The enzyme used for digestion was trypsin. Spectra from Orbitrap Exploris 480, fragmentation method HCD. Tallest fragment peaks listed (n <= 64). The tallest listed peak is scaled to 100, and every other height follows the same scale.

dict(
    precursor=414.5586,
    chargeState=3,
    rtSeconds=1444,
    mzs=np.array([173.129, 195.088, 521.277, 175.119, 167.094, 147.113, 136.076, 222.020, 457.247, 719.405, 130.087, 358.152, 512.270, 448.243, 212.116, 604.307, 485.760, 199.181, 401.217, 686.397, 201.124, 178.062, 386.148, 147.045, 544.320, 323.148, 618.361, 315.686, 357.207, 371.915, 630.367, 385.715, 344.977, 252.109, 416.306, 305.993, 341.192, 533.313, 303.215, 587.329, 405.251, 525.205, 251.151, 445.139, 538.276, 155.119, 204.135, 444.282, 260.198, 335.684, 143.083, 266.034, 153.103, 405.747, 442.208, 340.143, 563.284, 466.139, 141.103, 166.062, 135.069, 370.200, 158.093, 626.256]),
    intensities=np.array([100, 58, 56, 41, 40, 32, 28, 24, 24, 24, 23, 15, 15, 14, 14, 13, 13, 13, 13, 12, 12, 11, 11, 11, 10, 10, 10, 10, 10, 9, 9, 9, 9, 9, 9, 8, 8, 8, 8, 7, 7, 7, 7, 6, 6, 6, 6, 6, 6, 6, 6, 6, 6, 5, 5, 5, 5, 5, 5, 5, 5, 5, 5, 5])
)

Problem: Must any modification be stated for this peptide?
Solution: Yes, as follows: carbamidomethylation on H5.

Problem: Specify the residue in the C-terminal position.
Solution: Arginine, R.

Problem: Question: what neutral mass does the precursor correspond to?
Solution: Taking the proton mass 1.00728 off the m/z and then multiplying by 3 gives 1240.654 Da.

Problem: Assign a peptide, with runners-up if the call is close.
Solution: SLAGH[+57.0215]TSDLKR, very likely, 90%

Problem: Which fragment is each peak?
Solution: 158.093 y1-NH3, 173.129 a2, 175.119 y1, 201.124 b2, 303.215 y2, 323.148 internal-AGH[+57.0215], 448.243 y7-H2O++, 457.247 y7++, 485.760 y8++, 512.270 y9-H2O++, 521.277 y9++, 618.361 y5, 719.405 y6

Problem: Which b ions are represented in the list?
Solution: b2.